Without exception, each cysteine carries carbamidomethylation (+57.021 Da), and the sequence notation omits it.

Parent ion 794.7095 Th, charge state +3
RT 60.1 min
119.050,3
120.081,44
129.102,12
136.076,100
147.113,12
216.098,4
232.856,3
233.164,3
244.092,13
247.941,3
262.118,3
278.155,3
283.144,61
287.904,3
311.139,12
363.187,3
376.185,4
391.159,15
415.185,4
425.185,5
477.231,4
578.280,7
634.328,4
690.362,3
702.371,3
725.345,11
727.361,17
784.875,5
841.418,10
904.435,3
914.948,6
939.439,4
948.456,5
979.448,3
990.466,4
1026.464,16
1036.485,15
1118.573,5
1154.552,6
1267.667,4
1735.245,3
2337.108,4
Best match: YFNEFLDGELKSDVFTNSEK
Confidence in the match: 99%
PTMs: none
Molecular formula: C108H156N24O37
Calculated mass: 2381.1063 Da
Precursor mass error: +0.1 ppm
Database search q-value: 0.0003
Protein: Exocyst complex component 5 (EXOC5, O00471)
Residues: 136-155
Organism: Homo sapiens
Ions assigned: imm F (120.081); y1-H2O (129.102); imm Y (136.076); y1 (147.113); TN internal (216.098); NE internal (244.092); FN internal (262.118); a2 (283.144); b2 (311.139); y3 (363.187); FLD internal (376.185); FNE internal (391.159); LDGE internal (415.185); b3 (425.185); y4 (477.231); y5 (578.280); y11^2 (634.328); y6 (725.345); y13^2 (727.361); y14^2 (784.875); y15^2 (841.418); y16^2 (914.948); y8 (939.439); y9 (1026.464); y18^2 (1036.485); y11 (1267.667)

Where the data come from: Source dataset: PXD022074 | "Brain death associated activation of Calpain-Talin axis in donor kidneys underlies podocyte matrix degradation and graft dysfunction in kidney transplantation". Sampled organism(s): Homo sapiens. Experimental condition: run type: fraction series; material: kidney cortex biopsy, pooled; fraction: gel slice 10. Peptides were generated by digestion with trypsin. The mass spectrometer was Q Exactive HF.